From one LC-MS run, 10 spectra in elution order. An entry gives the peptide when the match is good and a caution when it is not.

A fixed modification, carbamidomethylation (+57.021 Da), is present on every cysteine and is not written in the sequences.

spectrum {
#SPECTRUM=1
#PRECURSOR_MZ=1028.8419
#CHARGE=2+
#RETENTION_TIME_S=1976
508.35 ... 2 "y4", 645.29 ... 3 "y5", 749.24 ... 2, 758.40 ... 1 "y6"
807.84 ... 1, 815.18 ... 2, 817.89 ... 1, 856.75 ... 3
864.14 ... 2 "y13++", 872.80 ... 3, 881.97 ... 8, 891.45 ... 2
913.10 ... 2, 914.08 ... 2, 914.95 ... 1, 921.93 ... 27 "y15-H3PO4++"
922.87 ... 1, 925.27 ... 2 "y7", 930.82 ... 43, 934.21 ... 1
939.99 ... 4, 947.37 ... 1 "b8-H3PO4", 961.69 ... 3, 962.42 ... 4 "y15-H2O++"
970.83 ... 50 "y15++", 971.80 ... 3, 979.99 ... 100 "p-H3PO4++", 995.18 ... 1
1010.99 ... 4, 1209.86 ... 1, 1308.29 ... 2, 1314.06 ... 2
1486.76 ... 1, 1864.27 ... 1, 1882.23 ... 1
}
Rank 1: DLTHS(+79.97)DS(+79.97)ESS(+79.97)LHMSDR - moderate; or DLTHS(+79.97)DS(+79.97)ES(+79.97)SLHMSDR - very low; or DLTHS(+79.97)DSES(+79.97)S(+79.97)LHMSDR - very low

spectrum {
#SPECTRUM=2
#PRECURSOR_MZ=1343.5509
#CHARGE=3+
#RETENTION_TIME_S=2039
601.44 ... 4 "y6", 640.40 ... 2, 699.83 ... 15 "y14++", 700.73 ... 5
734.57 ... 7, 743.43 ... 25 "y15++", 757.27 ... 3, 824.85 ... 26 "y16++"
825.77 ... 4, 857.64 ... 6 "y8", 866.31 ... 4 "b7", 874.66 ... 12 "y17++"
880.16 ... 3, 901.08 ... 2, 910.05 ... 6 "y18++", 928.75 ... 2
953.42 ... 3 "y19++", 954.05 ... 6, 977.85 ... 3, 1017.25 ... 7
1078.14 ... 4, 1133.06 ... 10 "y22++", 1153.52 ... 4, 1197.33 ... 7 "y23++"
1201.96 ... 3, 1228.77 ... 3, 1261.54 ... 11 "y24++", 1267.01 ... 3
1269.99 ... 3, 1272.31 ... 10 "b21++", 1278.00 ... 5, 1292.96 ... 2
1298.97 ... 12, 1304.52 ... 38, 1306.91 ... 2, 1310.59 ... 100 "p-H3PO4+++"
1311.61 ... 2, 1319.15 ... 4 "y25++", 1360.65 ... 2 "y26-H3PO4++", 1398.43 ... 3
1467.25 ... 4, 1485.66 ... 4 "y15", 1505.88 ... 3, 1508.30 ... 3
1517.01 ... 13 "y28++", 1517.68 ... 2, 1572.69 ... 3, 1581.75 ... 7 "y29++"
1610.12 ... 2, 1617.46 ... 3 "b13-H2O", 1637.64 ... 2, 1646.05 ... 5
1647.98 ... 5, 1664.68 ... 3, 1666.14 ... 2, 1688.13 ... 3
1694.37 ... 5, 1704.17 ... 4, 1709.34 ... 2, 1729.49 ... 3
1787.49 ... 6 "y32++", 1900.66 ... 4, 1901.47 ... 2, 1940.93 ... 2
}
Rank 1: NNPES(+79.97)DEETNT(+79.97)DEETEQSAVYSPSANTAKQPTNAAK with an M+1 precursor - low; or NNPES(+79.97)DEET(+79.97)NTDEETEQSAVYSPSANTAKQPTNAAK with an M+1 precursor - very low; or NNPESDEET(+79.97)NT(+79.97)DEETEQSAVYSPSANTAKQPTNAAK with an M+1 precursor - very low; or NNPES(+79.97)DEETN(+0.98)T(+79.97)DEETEQSAVYSPSANTAKQPTNAAK - very low

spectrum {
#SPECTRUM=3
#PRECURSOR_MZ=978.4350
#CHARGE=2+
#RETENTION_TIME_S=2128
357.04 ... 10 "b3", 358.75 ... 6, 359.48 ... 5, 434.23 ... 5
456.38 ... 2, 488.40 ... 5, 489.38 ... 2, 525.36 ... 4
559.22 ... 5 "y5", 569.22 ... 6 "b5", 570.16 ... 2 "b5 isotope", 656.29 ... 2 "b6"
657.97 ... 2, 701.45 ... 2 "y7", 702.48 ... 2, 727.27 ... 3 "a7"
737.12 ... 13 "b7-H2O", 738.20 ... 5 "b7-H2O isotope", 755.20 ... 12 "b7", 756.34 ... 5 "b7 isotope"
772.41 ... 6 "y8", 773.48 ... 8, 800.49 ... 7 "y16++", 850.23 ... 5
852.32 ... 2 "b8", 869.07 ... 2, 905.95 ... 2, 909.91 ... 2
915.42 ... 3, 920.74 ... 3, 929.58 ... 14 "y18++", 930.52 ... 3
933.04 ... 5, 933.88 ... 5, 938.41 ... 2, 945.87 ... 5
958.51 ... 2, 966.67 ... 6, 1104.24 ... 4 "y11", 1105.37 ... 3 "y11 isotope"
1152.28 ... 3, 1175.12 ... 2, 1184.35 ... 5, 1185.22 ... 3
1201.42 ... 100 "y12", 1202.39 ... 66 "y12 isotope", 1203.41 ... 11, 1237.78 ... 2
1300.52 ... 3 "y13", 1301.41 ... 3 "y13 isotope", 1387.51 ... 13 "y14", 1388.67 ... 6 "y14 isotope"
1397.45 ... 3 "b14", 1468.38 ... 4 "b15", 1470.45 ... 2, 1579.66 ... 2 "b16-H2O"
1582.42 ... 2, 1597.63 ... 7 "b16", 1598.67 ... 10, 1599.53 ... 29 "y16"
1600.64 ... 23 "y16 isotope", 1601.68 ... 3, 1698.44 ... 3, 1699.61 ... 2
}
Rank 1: PCVPDSVPGCDAAAAEPSR - very high

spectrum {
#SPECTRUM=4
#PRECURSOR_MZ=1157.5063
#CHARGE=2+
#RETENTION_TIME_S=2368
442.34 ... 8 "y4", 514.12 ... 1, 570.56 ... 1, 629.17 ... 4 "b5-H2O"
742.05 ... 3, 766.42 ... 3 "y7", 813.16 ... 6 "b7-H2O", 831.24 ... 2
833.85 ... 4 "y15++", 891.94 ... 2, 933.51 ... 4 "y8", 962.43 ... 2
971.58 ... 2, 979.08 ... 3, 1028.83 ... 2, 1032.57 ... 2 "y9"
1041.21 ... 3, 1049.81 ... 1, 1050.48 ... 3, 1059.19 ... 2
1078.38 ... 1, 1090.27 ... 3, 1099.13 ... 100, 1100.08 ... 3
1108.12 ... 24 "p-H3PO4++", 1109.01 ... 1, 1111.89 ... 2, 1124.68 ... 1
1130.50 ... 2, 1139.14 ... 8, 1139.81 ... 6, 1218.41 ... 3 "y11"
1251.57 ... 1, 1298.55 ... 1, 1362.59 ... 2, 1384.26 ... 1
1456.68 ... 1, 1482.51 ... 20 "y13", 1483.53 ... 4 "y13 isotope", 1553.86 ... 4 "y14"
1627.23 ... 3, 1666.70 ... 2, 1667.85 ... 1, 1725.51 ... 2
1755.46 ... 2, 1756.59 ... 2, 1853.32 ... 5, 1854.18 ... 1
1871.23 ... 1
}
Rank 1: EQNCDLAPS(+79.97)GEVS(+79.97)PVKPLGR with an M+1 precursor - very high

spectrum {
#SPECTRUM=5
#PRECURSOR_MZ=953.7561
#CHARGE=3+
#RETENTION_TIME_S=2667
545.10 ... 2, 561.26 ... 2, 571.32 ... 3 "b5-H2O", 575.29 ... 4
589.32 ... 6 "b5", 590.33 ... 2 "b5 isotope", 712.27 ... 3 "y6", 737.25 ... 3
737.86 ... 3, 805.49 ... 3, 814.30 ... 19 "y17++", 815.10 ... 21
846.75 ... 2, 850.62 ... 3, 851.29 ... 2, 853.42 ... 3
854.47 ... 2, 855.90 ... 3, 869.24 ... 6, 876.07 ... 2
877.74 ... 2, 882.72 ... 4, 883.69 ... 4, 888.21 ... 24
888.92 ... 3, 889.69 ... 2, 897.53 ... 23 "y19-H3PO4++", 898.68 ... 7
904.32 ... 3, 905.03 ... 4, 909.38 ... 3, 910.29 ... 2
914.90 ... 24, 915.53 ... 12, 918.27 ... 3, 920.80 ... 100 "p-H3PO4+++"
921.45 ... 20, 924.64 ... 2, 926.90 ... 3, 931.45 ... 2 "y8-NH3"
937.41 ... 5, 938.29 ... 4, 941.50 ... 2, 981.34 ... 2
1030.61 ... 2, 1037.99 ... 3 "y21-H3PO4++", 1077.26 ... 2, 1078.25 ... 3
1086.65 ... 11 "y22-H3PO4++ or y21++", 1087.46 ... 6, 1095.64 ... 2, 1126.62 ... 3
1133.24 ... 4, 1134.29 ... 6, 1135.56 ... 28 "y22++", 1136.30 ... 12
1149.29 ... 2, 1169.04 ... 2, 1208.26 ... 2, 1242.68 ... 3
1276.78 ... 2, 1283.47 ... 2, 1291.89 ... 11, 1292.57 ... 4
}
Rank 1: LPNTYPNS(+79.97)PS(+79.97)PGPGGLGGSVHYATMAR with an M+1 precursor - moderate; or LPNTYPNSPS(+79.97)PGPGGLGGS(+79.97)VHYATMAR with an M+1 precursor - very low

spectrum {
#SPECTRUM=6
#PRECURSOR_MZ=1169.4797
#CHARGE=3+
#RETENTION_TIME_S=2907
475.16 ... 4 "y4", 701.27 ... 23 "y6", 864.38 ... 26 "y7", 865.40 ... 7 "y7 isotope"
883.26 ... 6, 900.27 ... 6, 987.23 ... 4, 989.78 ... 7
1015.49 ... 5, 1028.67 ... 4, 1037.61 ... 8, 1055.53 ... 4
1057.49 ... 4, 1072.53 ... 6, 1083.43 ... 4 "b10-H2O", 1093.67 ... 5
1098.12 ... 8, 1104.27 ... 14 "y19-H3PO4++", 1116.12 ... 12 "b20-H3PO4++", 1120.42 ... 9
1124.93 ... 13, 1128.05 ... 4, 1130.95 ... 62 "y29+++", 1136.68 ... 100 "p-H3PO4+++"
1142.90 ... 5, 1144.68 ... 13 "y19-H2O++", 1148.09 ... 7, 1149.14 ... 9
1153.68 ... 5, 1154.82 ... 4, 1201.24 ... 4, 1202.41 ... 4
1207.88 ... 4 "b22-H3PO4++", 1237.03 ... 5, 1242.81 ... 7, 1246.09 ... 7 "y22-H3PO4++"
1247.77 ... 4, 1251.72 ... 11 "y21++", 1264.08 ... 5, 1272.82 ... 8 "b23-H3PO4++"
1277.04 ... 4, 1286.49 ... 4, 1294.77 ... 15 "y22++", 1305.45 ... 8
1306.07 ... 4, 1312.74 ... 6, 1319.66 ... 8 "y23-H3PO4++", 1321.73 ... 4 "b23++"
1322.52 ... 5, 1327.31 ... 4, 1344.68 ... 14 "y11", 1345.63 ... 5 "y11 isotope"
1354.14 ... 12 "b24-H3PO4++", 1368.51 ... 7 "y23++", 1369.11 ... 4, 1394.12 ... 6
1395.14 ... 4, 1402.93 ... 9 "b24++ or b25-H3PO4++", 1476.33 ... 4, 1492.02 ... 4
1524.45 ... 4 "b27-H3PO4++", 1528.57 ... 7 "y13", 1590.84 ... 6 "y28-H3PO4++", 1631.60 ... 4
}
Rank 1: NLNNSNLFSPVNHDS(+79.97)EDLAS(+79.97)PSEYPENGER with an M+1 precursor - low; or NLNNSNLFSPVNHDS(+79.97)EDLASPS(+79.97)EYPENGER with an M+1 precursor - very low; or NLNNSNLFSPVNHDSEDLAS(+79.97)PS(+79.97)EYPENGER with an M+1 precursor - very low; or NLNNSNLFS(+79.97)PVNHDSEDLAS(+79.97)PSEYPENGER with an M+1 precursor - very low

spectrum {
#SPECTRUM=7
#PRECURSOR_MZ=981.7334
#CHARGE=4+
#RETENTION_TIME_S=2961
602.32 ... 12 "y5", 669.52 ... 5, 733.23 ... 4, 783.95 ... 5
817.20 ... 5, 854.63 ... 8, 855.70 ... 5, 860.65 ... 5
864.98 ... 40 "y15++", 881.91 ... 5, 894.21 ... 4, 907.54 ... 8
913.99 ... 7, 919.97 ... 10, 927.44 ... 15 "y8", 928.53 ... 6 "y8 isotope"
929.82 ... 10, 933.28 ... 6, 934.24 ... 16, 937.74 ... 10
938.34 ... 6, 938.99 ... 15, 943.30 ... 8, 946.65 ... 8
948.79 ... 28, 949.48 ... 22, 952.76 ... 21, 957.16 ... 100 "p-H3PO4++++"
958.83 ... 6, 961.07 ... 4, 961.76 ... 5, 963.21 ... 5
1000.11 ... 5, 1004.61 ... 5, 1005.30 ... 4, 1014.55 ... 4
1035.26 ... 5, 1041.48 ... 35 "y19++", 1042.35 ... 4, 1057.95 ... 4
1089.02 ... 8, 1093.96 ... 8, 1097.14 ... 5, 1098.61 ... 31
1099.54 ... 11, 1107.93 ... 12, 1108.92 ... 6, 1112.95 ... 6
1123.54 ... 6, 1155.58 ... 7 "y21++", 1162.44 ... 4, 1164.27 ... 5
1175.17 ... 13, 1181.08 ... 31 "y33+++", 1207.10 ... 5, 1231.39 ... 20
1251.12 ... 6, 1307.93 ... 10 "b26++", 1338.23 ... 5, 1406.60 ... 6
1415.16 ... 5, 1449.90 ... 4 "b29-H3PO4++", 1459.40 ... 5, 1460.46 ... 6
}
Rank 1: TAPLPPAGQATTFQMTLN(+0.98)GKPAPPPQSQS(+79.97)PEVEQLGR with an M+1 precursor - moderate; or TAPLPPAGQATTFQMTLNGKPAPPPQSQS(+79.97)PEVEQLGR with an M+2 precursor - very low

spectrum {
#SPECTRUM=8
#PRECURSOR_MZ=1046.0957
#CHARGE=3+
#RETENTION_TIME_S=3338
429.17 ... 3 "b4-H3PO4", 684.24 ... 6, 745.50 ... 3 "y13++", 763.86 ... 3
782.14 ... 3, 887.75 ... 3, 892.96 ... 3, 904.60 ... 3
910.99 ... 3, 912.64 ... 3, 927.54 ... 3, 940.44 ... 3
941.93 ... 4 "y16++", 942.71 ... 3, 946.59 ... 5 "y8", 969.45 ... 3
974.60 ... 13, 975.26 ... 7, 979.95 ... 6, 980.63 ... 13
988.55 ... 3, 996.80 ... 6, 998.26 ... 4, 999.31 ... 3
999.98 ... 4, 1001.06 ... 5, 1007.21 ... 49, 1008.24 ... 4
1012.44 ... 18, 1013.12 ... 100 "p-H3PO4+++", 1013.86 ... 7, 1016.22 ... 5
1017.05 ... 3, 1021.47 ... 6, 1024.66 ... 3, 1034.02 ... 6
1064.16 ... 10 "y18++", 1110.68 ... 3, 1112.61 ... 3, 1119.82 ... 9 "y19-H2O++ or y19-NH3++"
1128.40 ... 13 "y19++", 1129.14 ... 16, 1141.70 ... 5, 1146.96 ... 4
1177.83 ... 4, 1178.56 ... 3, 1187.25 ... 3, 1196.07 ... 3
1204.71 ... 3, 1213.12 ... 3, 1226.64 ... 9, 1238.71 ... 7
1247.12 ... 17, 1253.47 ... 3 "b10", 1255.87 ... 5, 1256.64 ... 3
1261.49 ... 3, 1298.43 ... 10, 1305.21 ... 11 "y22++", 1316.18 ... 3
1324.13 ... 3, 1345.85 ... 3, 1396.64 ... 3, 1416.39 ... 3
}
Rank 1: LDS(+79.97)MSS(+79.97)VEEDDYDTLTDIDSDKNVIR with an M+1 precursor - low; or LDS(+79.97)MS(+79.97)SVEEDDYDTLTDIDSDKNVIR with an M+1 precursor - very low; or LDSMS(+79.97)S(+79.97)VEEDDYDTLTDIDSDKNVIR with an M+1 precursor - very low

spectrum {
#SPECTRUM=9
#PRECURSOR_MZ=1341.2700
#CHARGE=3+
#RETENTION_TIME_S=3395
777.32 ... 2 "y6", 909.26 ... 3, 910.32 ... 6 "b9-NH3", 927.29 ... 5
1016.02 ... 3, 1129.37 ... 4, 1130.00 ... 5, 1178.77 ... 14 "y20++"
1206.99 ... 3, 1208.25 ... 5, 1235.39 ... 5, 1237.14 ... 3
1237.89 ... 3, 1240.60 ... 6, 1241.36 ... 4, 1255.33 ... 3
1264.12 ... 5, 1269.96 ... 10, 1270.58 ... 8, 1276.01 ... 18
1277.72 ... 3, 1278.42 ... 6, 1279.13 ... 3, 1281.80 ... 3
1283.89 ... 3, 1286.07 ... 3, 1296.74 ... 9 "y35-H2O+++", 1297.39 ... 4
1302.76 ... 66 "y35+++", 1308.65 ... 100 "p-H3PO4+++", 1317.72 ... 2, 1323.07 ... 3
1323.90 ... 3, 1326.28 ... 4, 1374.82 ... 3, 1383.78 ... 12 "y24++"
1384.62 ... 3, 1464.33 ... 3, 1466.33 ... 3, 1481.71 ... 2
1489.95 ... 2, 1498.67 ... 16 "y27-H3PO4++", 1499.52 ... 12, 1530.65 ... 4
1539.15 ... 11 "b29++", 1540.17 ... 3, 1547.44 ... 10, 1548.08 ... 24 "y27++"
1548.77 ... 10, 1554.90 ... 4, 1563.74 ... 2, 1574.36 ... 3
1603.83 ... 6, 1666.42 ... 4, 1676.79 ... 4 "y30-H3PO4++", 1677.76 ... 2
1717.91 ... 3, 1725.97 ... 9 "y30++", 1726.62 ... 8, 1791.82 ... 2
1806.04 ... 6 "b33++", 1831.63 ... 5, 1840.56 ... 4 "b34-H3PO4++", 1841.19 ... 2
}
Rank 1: DGEGPDNLEPACPLSLPLQGNHTAADMYLS(+79.97)PLRS(+79.97)PK with an M+1 precursor - moderate

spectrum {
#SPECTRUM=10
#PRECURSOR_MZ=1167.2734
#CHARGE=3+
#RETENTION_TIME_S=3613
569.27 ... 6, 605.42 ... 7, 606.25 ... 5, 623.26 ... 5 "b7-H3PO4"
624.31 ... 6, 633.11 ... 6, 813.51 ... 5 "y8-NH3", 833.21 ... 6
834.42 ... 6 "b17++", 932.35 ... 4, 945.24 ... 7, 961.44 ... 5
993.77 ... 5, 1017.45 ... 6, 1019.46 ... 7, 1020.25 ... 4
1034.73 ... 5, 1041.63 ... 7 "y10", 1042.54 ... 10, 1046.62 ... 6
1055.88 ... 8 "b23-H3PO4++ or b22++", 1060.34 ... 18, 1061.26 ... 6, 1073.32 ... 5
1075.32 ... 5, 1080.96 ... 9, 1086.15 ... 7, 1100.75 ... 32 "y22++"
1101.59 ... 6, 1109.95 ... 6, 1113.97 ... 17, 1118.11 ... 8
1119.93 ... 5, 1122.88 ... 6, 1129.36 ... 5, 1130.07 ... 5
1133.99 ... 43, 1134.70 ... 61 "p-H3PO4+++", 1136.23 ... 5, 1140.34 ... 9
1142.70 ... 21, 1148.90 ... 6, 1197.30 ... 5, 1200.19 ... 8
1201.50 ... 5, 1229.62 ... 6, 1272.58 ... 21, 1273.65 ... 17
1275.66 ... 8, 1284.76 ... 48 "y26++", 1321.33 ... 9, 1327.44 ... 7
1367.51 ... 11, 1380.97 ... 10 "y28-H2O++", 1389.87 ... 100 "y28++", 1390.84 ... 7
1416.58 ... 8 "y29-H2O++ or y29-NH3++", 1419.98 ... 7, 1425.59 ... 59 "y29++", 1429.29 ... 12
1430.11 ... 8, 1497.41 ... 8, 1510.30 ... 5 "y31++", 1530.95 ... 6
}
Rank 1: NS(+79.97)PTGLAPLPALSPSALSPASTPHLPNLAAPSFPK with an M+1 precursor - low; or NSPT(+79.97)GLAPLPALSPSALSPASTPHLPNLAAPSFPK with an M+1 precursor - very low

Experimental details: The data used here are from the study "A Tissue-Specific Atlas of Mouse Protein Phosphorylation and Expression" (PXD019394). Species sampled: Mus musculus. Recorded for this sample: run type: fraction series; material: testis; extract: phosphopeptides, SCX-IMAC enrichment; fraction: 5. Digestion: trypsin. Acquired on LTQ Orbitrap with CID. Fragment tolerance: 0.5 m/z.